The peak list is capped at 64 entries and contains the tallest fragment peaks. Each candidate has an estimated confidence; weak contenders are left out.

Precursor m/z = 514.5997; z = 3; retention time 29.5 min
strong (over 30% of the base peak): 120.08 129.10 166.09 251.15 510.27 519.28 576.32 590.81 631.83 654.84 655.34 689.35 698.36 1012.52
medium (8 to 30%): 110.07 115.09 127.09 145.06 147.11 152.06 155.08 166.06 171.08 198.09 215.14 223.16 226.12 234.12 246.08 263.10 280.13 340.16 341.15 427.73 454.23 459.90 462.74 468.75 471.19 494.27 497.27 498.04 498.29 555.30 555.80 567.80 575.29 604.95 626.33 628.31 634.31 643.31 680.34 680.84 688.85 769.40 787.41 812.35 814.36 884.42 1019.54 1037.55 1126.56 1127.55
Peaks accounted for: y1 +F 166.09; y2 +N 280.13; b2 +LH 251.15; b4 +KD 494.27; b8²⁺ 468.75; b9 +T 1037.55; b9²⁺ 519.28; b10²⁺ +P 567.80; b11²⁺ +Q 631.83; b12²⁺ +N 688.85; y2-NH3 263.10; b9-H2O 1019.54; b9-H2O²⁺ 510.27; b12-NH3²⁺ 680.34; a2 223.16; PQN internal 340.16; H immonium 110.07; F immonium 120.08
Best hit: LHKDNRTATPQNF
Match probability: 99%
Next best: -
Modifications: none | Molecular formula: C66H104N22O21 | Mass error: +1.7 ppm | Cleavages seen: 7 of 12 | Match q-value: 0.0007 | Protein: Acyl-coenzyme A synthetase ACSM3, mitochondrial (ACSM3, Q53FZ2) | Location: 28-40 | Measured neutral mass: 1540.777 Da | Stretches of unproven order: L1-H2, K3-D4, N5-A8

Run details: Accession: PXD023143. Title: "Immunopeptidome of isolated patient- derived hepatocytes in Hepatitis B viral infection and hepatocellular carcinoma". The material is from Homo sapiens. The peptides were not produced by a protease digestion step. The fragmentation method was HCD, and the measurements were made on Orbitrap Fusion Lumos.